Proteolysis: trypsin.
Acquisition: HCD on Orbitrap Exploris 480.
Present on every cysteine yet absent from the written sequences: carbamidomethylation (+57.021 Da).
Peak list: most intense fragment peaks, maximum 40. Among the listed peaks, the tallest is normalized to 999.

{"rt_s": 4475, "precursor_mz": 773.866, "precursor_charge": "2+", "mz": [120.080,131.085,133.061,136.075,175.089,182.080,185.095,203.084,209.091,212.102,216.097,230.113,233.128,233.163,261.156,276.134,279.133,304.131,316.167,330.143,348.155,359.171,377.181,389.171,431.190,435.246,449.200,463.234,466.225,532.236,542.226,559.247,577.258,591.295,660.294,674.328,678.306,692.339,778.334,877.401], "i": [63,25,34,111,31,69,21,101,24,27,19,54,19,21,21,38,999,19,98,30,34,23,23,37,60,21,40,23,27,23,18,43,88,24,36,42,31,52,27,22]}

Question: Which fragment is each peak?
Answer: F immonium = 120.080, Y immonium = 136.075, a2+ = 175.089, y1+ = 182.080, b2+ = 203.084, int QT-H2O = 212.102, int QT = 230.113, int LF-CO = 233.163, int LF = 261.156, int FQ = 276.134, y2+ = 279.133, b3+ = 316.167, int PSY-H2O = 330.143, int PSY = 348.155, int FQT-H2O = 359.171, int FQT = 377.181, int TPSY = 449.200, b4+ = 463.234, int PSYTQ = 577.258, b5+ = 591.295, b6-H2O+ = 674.328, b6+ = 692.339

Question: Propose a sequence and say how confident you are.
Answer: MALFQTPSYTQPY, almost certain, 99%